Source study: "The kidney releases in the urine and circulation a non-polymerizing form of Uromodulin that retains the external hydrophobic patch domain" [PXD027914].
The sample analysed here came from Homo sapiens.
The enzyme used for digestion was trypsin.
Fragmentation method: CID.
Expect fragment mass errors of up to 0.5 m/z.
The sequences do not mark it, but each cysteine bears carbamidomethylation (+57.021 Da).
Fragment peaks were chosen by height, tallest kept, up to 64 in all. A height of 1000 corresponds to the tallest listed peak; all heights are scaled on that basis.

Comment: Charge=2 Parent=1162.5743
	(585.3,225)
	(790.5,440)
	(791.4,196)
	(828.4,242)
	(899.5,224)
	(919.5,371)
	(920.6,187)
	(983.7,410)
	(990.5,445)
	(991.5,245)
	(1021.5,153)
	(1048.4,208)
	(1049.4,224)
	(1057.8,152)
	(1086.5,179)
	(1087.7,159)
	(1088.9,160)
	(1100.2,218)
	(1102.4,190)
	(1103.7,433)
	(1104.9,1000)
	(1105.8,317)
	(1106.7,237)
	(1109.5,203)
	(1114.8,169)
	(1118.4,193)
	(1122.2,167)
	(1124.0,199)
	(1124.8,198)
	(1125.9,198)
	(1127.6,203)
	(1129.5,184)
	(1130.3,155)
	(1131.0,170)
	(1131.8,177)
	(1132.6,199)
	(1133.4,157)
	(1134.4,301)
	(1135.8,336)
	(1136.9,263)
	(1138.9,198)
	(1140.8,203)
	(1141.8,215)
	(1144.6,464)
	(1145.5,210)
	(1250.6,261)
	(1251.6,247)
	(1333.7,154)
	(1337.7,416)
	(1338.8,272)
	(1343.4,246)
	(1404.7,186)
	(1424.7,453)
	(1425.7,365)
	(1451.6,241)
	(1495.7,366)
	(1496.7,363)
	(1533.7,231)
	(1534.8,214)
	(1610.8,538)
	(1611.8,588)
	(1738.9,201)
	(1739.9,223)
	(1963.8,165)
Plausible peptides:
1. DIENLKDASSFLAEWQN[+0.9840]ITK isolated at M+1 (75%)
2. DIENLKDASSFLAEWQ[+0.9840]NITK isolated at M+1 (15%)
Protein match: Amino acid transporter heavy chain SLC3A2 (SLC3A2, P08195)
Position in protein: 349-368
Taxon: Homo sapiens
Measured neutral mass: 2323.134 Da (M+1 peak)
Fragment annotation, taking the likeliest candidate: b5 = 585.3, y6 = 790.5, y6 isotope = 791.4, b7 = 828.4, b8 = 899.5, y7 = 919.5, y7 isotope = 920.6, y17(2+) = 983.7, y8 = 990.5, y8 isotope = 991.5, y9-NH3 = 1086.5, y9 = 1103.7, y19(2+) = 1104.9, y10 = 1250.6, y10 isotope = 1251.6, b12 = 1333.7, y11 = 1337.7, y11 isotope = 1338.8, b13 = 1404.7, y12 = 1424.7, y12 isotope = 1425.7, y13 = 1495.7, y13 isotope = 1496.7, b14 = 1533.7, b14 isotope = 1534.8, y14 = 1610.8, y14 isotope = 1611.8, y15 = 1738.9, y15 isotope = 1739.9